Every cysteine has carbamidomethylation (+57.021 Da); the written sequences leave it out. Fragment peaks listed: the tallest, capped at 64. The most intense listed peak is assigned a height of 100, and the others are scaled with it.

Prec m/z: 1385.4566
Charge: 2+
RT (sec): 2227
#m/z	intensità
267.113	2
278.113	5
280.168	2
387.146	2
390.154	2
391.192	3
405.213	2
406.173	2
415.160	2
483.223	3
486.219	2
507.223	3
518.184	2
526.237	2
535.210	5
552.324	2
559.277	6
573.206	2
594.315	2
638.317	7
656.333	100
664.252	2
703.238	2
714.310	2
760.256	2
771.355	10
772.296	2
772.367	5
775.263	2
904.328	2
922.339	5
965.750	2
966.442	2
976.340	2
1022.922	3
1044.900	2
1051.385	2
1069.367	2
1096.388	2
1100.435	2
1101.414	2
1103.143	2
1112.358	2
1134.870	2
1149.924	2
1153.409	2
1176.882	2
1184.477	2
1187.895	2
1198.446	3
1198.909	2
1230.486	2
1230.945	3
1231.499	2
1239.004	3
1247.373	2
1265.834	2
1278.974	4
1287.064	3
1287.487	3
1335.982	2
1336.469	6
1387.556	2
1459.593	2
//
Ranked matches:
  NYAGEEEEEGS(+79.97)GS(+79.97)S(+79.97)EGFDPPATDR [80%]
  something else [20%]
Neutral mass: 2768.899 Da
Explained peaks:
391.192 → y3
559.277 → y5
656.333 → y6
771.355 → y7
278.113 → b2
406.173 → b4
535.210 → b5
664.252 → b6
922.339 → b8
1051.385 → b9
638.317 → y6-H2O
1069.367 → y19-H3PO4²⁺
518.184 → b5-NH3
904.328 → b8-H2O
1336.469 → precursor-H3PO4²⁺
387.146 → internal-AGEE

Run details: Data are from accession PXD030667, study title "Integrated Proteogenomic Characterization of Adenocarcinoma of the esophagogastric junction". Organism: Homo sapiens. Proteins were proteolysed with trypsin. Run on autoflex.